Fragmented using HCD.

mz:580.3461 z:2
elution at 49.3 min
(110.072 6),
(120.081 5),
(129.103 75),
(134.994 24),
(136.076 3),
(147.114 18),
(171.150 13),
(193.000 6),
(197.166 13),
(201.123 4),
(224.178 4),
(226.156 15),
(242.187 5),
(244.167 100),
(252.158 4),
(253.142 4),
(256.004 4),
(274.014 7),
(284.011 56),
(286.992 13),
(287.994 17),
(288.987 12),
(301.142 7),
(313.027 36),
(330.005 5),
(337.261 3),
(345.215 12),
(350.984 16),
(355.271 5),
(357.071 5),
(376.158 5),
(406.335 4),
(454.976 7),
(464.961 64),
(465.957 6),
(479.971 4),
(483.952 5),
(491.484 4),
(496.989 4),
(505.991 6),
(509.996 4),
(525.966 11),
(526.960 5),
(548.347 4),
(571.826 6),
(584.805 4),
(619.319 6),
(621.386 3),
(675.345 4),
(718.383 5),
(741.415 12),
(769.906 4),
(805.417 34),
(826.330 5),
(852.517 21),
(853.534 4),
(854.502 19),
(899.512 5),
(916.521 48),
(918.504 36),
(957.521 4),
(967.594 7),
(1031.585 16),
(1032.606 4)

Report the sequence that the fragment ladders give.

Neutral mass 1158.678 Da (precursor m/z 580.3461, 2+).

y ladder as read from the C-terminus, with water plus a proton (19.018) as the base:
y1 147.114: +128.096 = K
y2 244.167: +97.053 = P
y(n) 619.319: +375.152 = a gap, left open
y(n) 718.383: +99.064 = V
y(n) 805.417: +87.034 = S
y(n) 918.504: +113.087 = L/I
y(n) 1031.585: +113.081 = L/I
From: last y ion; to: whole peptide (MH+); difference: 128.10 = K

b series, N-terminal residue first, counted from a proton (1.007):
b2 242.187: +241.180 = a gap that fits K + L/I (order open)
b3 355.271: +113.084 = L/I
b(n) 916.521: +561.250 = a gap, left open
Subtracting water and the last b ion from MH+: 225.15 = a gap that fits K + P (order open)

Result: KLLSV[gap 375.152]PK, incomplete where a mass is shown. I and L are not distinguished.

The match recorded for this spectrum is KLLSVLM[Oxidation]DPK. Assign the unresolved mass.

Gap 375.152 -> LM[Oxidation]D (375.146)
The whole peptide comes to 1158.668 Da, against 1158.678 measured.

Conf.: almost certain, 99%
Annotation:
y1-H2O	129.103
y1	147.114
b2-H2O	224.178
y2-H2O	226.156
b2	242.187
y2	244.167
b3-H2O	337.261
b3	355.271
internal LM[Oxidation]D	376.158
prec-CH4SO²⁺	548.347
prec-NH3²⁺	571.826
y5	619.319
y6	718.383
y7-CH4SO	741.415
y7	805.417
b8-CH4SO	852.517
y8-CH4SO	854.502
b8	916.521
y8	918.504
y9	1031.585